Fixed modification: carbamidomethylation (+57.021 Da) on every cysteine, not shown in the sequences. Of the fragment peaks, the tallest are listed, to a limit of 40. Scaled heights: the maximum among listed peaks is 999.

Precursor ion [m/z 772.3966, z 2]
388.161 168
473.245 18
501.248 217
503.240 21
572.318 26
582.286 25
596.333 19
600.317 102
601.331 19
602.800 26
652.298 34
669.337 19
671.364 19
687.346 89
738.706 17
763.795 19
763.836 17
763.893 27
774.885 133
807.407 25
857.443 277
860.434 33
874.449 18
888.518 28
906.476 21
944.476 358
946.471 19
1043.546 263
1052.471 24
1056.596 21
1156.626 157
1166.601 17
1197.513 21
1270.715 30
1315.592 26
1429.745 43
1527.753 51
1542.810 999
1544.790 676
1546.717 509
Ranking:
#1 NCIIVSPDAGGAK[hydroxyisobutyryl]R	0.35
Fragment annotation: b3 388.161, b4 501.248, a5 572.318, b5 600.317, b6-H2O 669.337, b6 687.346, y8 857.443, y9 944.476, y10 1043.546, y11 1156.626, y13 1429.745

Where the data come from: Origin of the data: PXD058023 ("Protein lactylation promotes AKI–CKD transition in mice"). Material from Mus musculus was analysed. Conditions of this sample: material: kidney. Cleavage enzyme: trypsin. Spectrometer: timsTOF Pro. The software merged each recognised isotope cluster into one peak at charge 1.